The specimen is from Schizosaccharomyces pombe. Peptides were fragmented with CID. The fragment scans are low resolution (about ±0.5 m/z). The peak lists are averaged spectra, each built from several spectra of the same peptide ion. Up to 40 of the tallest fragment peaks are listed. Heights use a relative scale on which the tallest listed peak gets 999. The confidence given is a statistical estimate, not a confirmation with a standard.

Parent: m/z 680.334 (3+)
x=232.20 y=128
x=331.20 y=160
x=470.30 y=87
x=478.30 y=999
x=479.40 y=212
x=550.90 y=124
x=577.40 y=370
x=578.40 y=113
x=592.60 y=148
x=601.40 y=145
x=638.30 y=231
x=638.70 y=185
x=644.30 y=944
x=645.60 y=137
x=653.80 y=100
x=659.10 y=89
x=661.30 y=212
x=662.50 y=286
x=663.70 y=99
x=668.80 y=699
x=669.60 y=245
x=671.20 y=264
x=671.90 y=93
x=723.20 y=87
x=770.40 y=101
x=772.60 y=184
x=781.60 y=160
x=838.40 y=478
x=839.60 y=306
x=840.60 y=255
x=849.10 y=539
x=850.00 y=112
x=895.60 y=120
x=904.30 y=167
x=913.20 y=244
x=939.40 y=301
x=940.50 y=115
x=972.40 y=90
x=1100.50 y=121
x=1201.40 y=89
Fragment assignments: y2 +GR (232.20) | y3 +V (331.20) | y4 +F (478.30) | y5 +V (577.40) | y7 +C[+57.0215]T (838.40) | y8 +T (939.40) | y8++ (470.30) | y15++ (849.10) | y16++ +K (913.20) | b7 (770.40) | b10 +SNE (1100.50) | b10++ (550.90) | b11++ +T (601.40) | b14++ +C[+57.0215]TV (781.60) | y6-NH3 (661.30) | b6-NH3 (638.30) | b14-H2O++ (772.60) | b16-H2O++ (895.60) | y4 isotope (479.40) | y5 isotope (578.40) | y7 isotope (839.60) | y8 isotope (940.50)
Best candidate: ITKPSQDSNETC[+57.0215]TVFVGR
Assignment confidence: 0.99
Close rivals: none close
Chemical formula: C85H139N25O31S
Monoisotopic mass: 2037.9790 Da
Matched intensity: 57%
Bond coverage: 9 of 17
Taxon: Schizosaccharomyces pombe